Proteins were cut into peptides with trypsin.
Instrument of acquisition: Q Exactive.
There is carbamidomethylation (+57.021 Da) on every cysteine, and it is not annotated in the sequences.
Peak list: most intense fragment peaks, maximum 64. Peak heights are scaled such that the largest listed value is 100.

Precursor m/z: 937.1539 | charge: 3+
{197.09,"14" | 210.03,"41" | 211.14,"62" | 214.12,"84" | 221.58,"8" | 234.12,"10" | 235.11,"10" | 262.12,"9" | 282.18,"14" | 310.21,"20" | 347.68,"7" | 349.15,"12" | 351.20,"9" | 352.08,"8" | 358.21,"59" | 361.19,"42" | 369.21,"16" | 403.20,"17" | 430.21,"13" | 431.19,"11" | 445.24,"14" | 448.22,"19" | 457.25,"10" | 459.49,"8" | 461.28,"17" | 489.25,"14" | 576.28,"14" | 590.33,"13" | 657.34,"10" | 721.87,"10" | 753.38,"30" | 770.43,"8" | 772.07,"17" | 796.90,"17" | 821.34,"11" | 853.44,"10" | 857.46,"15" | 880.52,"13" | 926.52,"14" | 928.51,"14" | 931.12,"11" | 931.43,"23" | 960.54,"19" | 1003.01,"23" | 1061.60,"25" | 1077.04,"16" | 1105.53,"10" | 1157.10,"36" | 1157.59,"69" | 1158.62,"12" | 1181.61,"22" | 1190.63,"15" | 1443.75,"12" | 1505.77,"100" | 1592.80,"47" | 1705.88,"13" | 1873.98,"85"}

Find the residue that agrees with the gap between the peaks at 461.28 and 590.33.
The two peaks differ by 129.05; this matches glutamate (E), residue mass 129.04.

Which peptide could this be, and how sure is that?
VNFSPLFMPALSPSMETGTIVEWKK [0.90]

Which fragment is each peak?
{"y3": 461.28, "y4": 590.33, "y9": 1061.60, "y10": 1190.63, "y13": 1505.77, "y13 2+": 753.38, "y14": 1592.80, "y14 2+": 796.90, "y15": 1705.88, "y15 2+": 853.44, "y17": 1873.98, "y18 2+": 1003.01, "y21 2+": 1181.61, "b2": 214.12, "b3": 361.19, "b4": 448.22, "b2-NH3": 197.09, "b4-H2O": 430.21, "b4-NH3": 431.19, "PL internal": 211.14, "NF-CO internal": 234.12, "FS internal": 235.11, "NF internal": 262.12, "PAL internal": 282.18, "NFS internal": 349.15, "PLF internal": 358.21, "PALS internal": 369.21, "FSPL internal": 445.24, "PLFM internal": 489.25, "PLFMPA internal": 657.34}